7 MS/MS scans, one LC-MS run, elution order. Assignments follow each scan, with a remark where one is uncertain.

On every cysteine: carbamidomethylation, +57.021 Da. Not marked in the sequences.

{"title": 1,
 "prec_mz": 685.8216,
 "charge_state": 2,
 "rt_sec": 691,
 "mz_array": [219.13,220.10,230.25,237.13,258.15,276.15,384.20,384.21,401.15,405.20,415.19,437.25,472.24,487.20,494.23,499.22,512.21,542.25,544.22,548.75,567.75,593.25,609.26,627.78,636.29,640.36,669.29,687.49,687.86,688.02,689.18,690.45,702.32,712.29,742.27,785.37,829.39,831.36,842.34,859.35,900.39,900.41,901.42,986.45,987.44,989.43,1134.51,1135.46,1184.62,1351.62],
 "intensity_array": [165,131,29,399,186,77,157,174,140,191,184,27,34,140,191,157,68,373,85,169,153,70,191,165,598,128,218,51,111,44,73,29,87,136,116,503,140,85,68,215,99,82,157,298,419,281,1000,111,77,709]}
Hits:
  VHFSDGSVHQ(deam)EK [98%]
Peaks accounted for:
1134.51 y10
636.29 y11^2
785.37 y7
987.44 y9
237.13 b2
542.25 y4
405.20 y3
494.23 y9^2
627.78 y11-17^2
384.20 b3
567.75 y10^2
487.20 int(HFSD)
829.39 b8
900.41 y8
276.15 y2

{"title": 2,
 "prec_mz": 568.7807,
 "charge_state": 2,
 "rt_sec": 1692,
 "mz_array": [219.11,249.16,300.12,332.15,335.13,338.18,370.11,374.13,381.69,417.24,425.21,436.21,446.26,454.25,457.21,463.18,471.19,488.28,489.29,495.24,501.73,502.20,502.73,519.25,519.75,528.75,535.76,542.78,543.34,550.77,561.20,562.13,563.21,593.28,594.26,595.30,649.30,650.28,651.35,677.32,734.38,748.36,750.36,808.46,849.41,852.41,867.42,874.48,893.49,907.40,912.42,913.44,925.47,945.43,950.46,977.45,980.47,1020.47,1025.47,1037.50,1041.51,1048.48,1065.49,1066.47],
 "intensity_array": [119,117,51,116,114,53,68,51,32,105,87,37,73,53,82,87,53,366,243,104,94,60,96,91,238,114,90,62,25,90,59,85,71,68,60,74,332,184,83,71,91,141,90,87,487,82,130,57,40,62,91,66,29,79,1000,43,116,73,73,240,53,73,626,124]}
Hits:
  VSTDT(-h2o)YAEIR [70%]
  VST(-h2o)DTYAEIR [15%]
  VSTD(-h2o)TYAEIR [5%]
These differ only in where the modification sits.
Peaks accounted for for the first candidate:
950.46 y8
849.41 y7
488.28 y4
1037.50 y9
417.24 y3
519.25 y9^2
734.38 y6
425.21 y7^2
463.18 int(TDT(-h2o)Y)
651.35 y5
1020.47 y9-17
300.12 int(TDT(-h2o))

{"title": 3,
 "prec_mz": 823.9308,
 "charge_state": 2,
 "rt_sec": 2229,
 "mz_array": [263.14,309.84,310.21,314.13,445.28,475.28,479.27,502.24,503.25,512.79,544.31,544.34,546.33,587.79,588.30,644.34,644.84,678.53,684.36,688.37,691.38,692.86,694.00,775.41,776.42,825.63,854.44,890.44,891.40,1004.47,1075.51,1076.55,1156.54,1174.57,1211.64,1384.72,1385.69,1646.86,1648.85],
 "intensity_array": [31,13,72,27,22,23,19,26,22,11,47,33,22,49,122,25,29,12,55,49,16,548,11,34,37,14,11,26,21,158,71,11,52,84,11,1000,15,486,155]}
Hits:
  YVPLVANDSAENKAR [99%]
Peaks accounted for:
1384.72 y13
692.86 y13^2
1646.86 p
1004.47 y9
1174.57 y11
310.21 int(VPL)
1075.51 y10
684.36 y13-17^2
587.79 y11^2
688.37 y6
775.41 y7
263.14 b2
644.84 y12^2 M+1
890.44 y8
644.34 y12^2
854.44 b8-18

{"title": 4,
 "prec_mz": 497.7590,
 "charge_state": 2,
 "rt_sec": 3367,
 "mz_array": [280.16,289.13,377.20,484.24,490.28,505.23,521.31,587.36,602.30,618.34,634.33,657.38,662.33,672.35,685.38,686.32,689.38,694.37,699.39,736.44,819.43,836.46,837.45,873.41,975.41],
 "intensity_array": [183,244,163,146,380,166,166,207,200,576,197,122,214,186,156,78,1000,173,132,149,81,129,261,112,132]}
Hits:
  GTFAQLMAR [98%]
Peaks accounted for:
689.38 y6
618.34 b6
490.28 y4
672.35 y6-17
505.23 b5
377.20 y3
836.46 y7
819.43 y7-17

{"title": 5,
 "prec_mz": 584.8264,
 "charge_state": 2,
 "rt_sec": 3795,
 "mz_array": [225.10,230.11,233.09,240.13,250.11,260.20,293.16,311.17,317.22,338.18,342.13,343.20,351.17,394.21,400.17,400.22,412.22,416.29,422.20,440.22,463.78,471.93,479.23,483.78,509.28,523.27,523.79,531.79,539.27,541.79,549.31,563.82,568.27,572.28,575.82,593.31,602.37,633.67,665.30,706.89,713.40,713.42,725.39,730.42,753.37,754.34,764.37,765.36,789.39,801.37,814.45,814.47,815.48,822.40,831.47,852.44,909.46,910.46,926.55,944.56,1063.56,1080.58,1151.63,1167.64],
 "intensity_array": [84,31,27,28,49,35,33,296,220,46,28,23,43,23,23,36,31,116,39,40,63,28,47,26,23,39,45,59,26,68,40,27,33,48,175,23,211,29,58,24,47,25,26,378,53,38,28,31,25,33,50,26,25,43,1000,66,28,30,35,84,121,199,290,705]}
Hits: unidentified

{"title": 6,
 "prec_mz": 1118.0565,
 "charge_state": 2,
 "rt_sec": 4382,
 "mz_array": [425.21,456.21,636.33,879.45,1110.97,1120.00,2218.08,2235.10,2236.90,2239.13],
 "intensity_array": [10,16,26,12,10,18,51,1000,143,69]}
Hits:
  TPEQLAQFNQAQSGVSSSLSR [60%]
  something else [40%]
Peaks accounted for:
2235.10 p
636.33 y6
456.21 b4
879.45 y9

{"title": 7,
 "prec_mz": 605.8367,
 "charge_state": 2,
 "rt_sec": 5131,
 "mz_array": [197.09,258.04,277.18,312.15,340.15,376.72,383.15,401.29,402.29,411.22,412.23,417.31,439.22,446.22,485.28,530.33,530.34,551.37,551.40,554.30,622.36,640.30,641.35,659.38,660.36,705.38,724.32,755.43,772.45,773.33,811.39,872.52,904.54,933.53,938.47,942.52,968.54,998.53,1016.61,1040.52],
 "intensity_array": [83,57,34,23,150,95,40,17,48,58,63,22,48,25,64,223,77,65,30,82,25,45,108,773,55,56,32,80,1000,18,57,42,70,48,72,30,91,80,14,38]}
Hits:
  EID(-h2o)VIEEILR [80%]
  E(-h2o)IDVIEEILR [5%]
These differ only in where the modification sits.
Peaks accounted for for the first candidate:
772.45 y6
659.38 y5
530.33 y4
340.15 b3
641.35 y5-18
968.54 y8
755.43 y6-17
411.22 a4
439.22 b4
312.15 a3

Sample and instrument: Species: Flavobacterium johnsoniae. Conditions of this sample: medium: CYE medium. The sample was digested using trypsin. Mass spectrometer: timsTOF Pro.